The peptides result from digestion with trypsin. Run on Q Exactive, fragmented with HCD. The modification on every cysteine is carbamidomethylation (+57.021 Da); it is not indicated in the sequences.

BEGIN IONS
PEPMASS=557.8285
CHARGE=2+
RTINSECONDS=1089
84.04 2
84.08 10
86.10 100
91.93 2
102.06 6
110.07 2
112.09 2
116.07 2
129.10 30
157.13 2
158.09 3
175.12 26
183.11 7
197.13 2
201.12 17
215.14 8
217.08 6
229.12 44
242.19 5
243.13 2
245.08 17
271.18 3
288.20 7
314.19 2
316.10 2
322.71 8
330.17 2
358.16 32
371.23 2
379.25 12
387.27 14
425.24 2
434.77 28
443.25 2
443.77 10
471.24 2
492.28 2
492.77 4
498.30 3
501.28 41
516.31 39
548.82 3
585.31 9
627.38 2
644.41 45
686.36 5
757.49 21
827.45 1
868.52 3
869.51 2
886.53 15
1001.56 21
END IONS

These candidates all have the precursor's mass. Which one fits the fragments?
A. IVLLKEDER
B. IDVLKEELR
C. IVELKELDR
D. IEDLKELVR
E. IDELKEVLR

Option E.

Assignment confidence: secure
Assigned peaks: 84.04 = E-H2O immonium; 84.08 = K-NH3 immonium; 86.10 = L/I immonium; 102.06 = E immonium; 112.09 = R-NH3 immonium; 158.09 = y1-NH3; 175.12 = y1; 201.12 = a2; 215.14 = int EL-CO; 217.08 = int DE-CO; 229.12 = b2; 242.19 = int LK; 243.13 = int EL; 245.08 = int DE; 271.18 = y2-NH3; 288.20 = y2; 314.19 = y5-NH3++; 322.71 = y5++; 330.17 = a3; 358.16 = b3; 371.23 = int ELK; 379.25 = y6++; 387.27 = y3; 434.77 = y7-H2O++; 443.25 = a4; 443.77 = y7++; 471.24 = b4; 492.28 = y8-H2O++; 492.77 = y8-NH3++; 498.30 = y4-H2O; 501.28 = y8++; 516.31 = y4; 548.82 = precursor-H2O++; 627.38 = y5-NH3; 644.41 = y5; 757.49 = y6; 827.45 = b7; 868.52 = y7-H2O; 869.51 = y7-NH3; 886.53 = y7; 1001.56 = y8